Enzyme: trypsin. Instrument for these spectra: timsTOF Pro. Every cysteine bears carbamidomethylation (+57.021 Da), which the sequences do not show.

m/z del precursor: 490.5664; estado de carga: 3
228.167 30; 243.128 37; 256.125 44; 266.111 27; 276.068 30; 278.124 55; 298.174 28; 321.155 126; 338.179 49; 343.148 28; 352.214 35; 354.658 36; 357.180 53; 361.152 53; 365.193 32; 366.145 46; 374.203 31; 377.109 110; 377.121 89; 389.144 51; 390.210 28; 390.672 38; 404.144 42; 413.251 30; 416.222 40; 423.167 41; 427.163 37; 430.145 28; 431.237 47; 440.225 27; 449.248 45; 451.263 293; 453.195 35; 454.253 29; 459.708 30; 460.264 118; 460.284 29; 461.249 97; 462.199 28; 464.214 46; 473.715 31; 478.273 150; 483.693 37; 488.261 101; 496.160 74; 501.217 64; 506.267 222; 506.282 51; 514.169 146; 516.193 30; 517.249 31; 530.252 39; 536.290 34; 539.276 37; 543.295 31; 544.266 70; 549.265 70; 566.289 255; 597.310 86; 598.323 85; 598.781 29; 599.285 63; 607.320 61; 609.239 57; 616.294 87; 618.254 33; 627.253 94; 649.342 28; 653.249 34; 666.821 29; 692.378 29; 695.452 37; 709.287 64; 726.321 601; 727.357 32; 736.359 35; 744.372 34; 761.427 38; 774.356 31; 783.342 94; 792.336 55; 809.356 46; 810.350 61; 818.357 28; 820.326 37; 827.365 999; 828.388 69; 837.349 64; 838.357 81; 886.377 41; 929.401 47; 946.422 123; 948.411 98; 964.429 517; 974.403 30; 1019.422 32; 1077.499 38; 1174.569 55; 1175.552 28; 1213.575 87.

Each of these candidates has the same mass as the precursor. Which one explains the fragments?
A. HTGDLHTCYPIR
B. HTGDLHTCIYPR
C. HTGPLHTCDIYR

Candidate C. The b and y ions that match come to 3 for A, 3 for B and 13 for C.

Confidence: secure
Peak assignments: 256.125 is int. TGP; 278.124 is b3-18; 321.155 is y2-17; 338.179 is y2; 354.658 is y5-18(2+); 377.109 is int. TCD; 389.144 is int. CDI; 449.248 is int. PLHT; 451.263 is y3; 473.715 is y7-18(2+); 478.273 is a5; 488.261 is b5-18; 501.217 is b9-18(2+); 506.267 is b5; 514.169 is int. HTCD; 530.252 is y8-18(2+); 549.265 is y4-17; 566.289 is y4; 616.294 is y10(2+); 666.821 is y11(2+); 709.287 is y5-17; 726.321 is y5; 744.372 is b7; 809.356 is y6-18; 810.350 is y6-17; 827.365 is y6; 946.422 is y7-18; 964.429 is y7; 1019.422 is b9; 1077.499 is y8; 1174.569 is y9; 1213.575 is y10-18